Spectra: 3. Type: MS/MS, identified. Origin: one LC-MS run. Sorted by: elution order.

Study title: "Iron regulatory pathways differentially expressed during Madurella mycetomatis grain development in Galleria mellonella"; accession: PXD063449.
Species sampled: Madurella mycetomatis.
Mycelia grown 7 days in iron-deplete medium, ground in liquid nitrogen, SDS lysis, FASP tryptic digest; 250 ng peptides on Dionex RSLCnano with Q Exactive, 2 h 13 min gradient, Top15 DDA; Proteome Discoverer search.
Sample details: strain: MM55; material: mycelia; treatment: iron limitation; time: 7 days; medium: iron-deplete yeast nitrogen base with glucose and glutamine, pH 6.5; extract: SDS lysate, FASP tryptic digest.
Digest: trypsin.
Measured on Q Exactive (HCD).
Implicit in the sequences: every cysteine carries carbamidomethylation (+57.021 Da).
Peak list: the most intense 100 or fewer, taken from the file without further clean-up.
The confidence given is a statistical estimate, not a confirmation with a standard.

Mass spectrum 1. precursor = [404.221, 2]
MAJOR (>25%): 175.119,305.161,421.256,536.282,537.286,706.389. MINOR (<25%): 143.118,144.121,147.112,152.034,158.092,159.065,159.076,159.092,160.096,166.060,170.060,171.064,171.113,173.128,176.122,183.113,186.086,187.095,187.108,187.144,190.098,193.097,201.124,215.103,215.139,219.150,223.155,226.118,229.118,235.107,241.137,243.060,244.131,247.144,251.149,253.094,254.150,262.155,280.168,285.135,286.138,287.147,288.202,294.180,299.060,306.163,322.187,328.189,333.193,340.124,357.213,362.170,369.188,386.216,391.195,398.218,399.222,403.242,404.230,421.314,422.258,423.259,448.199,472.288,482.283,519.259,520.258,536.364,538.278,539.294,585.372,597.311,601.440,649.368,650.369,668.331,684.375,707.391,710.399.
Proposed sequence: TGIDVFR
How sure: 0.99
PTMs: none
Monoisotopic mass: 806.4287 Da
Neutral mass: 806.427 Da
Assigned peaks: 175.12 [y1 +R], 322.19 [y2 +F], 421.26 [y3 +V], 536.28 [y4 +D], 649.37 [y5 +I], 706.39 [y6 +G], 159.08 [b2 +TG], 158.09 [y1-NH3], 305.16 [y2-NH3], 519.26 [y4-NH3], 254.15 [b3-H2O], 143.12 [internal-GI-CO], 171.11 [internal-GI], 187.11 [internal-DV-CO], 201.12 [internal-ID-CO], 215.10 [internal-DV], 219.15 [internal-VF-CO], 229.12 [internal-ID], 247.14 [internal-VF], 286.14 [internal-GID], 328.19 [internal-IDV], 362.17 [internal-DVF], 144.12 [internal-GI-CO 13C], 176.12 [y1 13C], 306.16 [y2-NH3 13C], 422.26 [y3 13C], 423.26 [y3 13C2], 520.26 [y4-NH3 13C], 537.29 [y4 13C], 650.37 [y5 13C], 707.39 [y6 13C]

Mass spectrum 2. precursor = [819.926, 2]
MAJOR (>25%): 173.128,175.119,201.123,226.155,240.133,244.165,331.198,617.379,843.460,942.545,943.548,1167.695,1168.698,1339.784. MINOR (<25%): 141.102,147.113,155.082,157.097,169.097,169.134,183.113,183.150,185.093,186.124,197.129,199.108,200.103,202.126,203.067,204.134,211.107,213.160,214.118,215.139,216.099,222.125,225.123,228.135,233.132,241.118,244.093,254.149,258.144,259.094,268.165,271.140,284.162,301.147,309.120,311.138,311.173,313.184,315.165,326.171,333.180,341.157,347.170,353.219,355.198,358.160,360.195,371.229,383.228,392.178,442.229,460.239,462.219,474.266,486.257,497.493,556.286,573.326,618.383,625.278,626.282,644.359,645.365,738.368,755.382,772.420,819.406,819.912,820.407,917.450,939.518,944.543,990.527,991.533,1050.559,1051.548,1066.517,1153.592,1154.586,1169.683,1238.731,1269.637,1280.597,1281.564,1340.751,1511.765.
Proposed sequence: KELDYFAQALESPK
How sure: 0.99
PTMs: none
Monoisotopic mass: 1637.8301 Da
Neutral mass: 1637.837 Da
Assigned peaks: 147.11 [y1 +K], 244.17 [y2 +P], 331.20 [y3 +S], 460.24 [y4 +E], 573.33 [y5 +L], 644.36 [y6 +A], 772.42 [y7 +Q], 843.46 [y8 +A], 990.53 [y9 +F], 1153.59 [y10 +Y], 258.14 [b2 +KE], 371.23 [b3 +L], 486.26 [b4 +D], 1066.52 [b9], 226.16 [y2-H2O], 313.18 [y3-H2O], 442.23 [y4-H2O], 240.13 [b2-H2O], 241.12 [b2-NH3], 353.22 [b3-H2O], 271.14 [internal-AQA], 347.17 [internal-FAQ], 358.16 [internal-ELD], 645.37 [y6 13C], 991.53 [y9 13C], 1154.59 [y10 13C]

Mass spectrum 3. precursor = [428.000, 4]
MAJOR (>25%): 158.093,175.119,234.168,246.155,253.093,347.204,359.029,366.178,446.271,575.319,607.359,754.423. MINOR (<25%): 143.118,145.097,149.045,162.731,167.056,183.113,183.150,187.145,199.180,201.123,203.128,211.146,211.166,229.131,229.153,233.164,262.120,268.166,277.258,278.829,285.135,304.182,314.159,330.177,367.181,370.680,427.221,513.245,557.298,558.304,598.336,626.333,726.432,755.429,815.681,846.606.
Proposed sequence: KIDLHFPLGLEVTAR
How sure: 0.99
PTMs: none
Monoisotopic mass: 1707.9672 Da
Neutral mass: 1707.971 Da
Assigned peaks: 175.12 [y1 +R], 246.16 [y2 +A], 347.20 [y3 +T], 446.27 [y4 +V], 575.32 [y5 +E], 607.36 [b5], 304.18 [b5(2+)], 754.42 [b6 +F], 158.09 [y1-NH3], 229.13 [y2-NH3], 330.18 [y3-NH3], 557.30 [y5-H2O], 726.43 [a6], 183.11 [internal-VT-H2O], 201.12 [internal-VT], 268.17 [internal-PLG], 285.14 [internal-HF], 366.18 [internal-DLH], 513.25 [internal-DLHF], 367.18 [internal-DLH 13C], 755.43 [b6 13C]